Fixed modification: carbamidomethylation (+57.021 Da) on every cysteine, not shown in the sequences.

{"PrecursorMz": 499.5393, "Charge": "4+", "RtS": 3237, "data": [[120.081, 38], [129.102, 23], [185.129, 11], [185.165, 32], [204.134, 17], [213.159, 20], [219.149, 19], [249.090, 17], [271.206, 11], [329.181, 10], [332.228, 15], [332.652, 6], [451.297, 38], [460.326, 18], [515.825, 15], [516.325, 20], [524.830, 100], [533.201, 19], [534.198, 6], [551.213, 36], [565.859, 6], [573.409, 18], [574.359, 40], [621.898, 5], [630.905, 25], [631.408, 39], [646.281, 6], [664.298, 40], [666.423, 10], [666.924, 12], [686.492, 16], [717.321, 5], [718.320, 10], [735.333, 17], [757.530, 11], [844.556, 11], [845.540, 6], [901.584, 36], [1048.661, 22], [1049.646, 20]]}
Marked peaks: 524.830 = y10(2+) | 574.359 = y11(2+) | 664.298 = b6 | 120.081 = immonium F | 451.297 = y9(2+) | 551.213 = b5 | 901.584 = y9 | 185.165 = LV-CO internal | 630.905 = y12(2+) | 129.102 = y1-H2O | 1048.661 = y10 | 213.159 = LV internal | 533.201 = b5-H2O | 573.409 = y5 | 460.326 = y4 | 204.134 = y2 | 735.333 = b7 | 249.090 = b2 | 686.492 = y6 | 332.228 = y3 | 515.825 = y10-H2O(2+) | 666.924 = y13(2+) iso1 | 757.530 = y7 | 185.129 = LA internal | 844.556 = y8 | 666.423 = y13(2+) | 329.181 = TNL internal | 646.281 = b6-H2O | 621.898 = y12-H2O(2+) | 717.321 = b7-H2O
Proposed sequence: M[Oxidation]TSTNLALVFGSALLKKGK (secure)
Mods: oxidation on M1
Formula: C89H155N23O26S
Precursor error: +2.3 ppm
Cleavages seen: 14 of 18
From protein: Rho GTPase-activating protein 36 (ARHGAP36, Q6ZRI8)
Protein positions: 374-392
Measured neutral mass: 1994.128 Da

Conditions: Taxonomy: Homo sapiens. Enzyme used for proteolysis: trypsin. MS2 fragmentation method: HCD.